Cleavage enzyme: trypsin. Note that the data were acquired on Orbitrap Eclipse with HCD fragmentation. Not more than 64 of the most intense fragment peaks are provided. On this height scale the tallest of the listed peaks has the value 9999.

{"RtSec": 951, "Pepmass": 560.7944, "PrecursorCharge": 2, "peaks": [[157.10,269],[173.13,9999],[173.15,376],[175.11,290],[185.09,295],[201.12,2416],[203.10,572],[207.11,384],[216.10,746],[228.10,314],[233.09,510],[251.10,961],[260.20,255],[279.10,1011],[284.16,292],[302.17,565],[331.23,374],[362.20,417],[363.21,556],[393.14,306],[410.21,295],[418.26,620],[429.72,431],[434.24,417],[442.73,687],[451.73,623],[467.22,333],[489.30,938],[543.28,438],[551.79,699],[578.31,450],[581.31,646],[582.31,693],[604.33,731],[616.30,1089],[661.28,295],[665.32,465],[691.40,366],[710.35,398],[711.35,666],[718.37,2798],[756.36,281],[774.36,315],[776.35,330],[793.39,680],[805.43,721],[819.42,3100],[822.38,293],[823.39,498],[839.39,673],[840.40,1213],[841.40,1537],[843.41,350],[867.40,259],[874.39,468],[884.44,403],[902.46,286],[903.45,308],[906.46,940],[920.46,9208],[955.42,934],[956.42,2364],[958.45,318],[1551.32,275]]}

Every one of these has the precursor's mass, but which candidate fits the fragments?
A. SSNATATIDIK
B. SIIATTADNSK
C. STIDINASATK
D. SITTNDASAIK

Candidate D, SITTNDASAIK.

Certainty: firm
Explained peaks: 173.13 a2; 920.46 y9; 819.42 y8; 718.37 y7; 201.12 b2; 489.30 y5; 216.10 internal TN; 604.33 y6; 551.79 prec-H2O++; 451.73 y9-H2O++; 418.26 y4; 203.10 internal TT; 302.17 b3; 331.23 y3; 185.09 internal TT-H2O; 410.21 y8++; 284.16 b3-H2O; 175.11 internal TT-CO; 260.20 y2